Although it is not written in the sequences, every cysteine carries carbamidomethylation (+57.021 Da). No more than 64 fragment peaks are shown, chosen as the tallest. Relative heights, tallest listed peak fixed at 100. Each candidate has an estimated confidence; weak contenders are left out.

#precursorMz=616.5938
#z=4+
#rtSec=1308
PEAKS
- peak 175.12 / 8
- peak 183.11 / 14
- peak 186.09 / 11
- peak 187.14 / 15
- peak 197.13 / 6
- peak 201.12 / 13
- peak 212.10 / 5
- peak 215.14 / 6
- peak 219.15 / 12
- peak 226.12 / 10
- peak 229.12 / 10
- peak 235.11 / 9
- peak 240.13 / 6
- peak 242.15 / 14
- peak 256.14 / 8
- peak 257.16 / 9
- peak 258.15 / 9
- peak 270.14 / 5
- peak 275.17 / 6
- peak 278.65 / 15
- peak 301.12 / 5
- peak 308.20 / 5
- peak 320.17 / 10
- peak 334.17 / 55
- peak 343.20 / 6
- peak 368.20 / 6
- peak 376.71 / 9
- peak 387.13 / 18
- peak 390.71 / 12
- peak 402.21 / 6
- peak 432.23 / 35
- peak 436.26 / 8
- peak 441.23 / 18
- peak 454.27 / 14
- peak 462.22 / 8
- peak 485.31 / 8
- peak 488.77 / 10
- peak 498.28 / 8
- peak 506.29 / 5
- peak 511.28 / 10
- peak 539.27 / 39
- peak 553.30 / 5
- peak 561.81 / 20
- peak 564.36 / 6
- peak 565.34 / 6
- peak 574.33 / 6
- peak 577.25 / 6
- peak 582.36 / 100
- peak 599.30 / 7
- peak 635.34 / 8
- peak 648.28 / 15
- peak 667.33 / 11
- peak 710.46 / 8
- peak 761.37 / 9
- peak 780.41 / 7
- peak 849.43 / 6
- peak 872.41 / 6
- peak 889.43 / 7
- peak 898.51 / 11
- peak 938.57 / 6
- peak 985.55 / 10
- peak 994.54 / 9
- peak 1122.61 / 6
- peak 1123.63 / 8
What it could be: {"RTGSHQITIQFANADLKPPIQK": "high"}
Formula: C109H179N33O32 | Monoisotopic mass: 2462.3394 Da | Bond coverage: 13 of 21 | Source protein: Protein translocase subunit SecD (secD, A0A0K2GGE0) | Residues: 95-116 | Neutral mass: 2462.346 Da
Annotation:
275.17  y(2)
485.31  y(4)
582.36  y(5)
710.46  y(6)
938.57  y(8)
402.21  b(4)
539.27  b(5)
270.14  b(5)^2
667.33  b(6)
334.17  b(6)^2
780.41  b(7)
390.71  b(7)^2
441.23  b(8)^2
994.54  b(9)
1122.61  b(10)
561.81  b(10)^2
635.34  b(11)^2
257.16  y(2)-H2O
258.15  y(2)-NH3
432.23  b(8)-H2O^2
488.77  b(9)-H2O^2
511.28  a(5)
186.09  int. AN
187.14  int. IT-CO
197.13  int. IT-H2O
201.12  int. DL-CO
215.14  int. IT
229.12  int. DL
242.15  int. QI
301.12  int. NAD
308.20  int. PPI
343.20  int. QIT
436.26  int. PPIQ
454.27  int. DLKP

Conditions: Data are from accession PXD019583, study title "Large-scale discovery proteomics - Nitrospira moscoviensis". Species: Nitrospira moscoviensis. Sample conditions: strain: M-1; genome: NZ_CP011801.1; material: cells; medium: NOB mineral salts medium with nitrite; setting: membrane bioreactor, steady state; extract: membrane protein fraction (DDM solubilised). The enzyme used for digestion was trypsin. Instrument used: Q Exactive.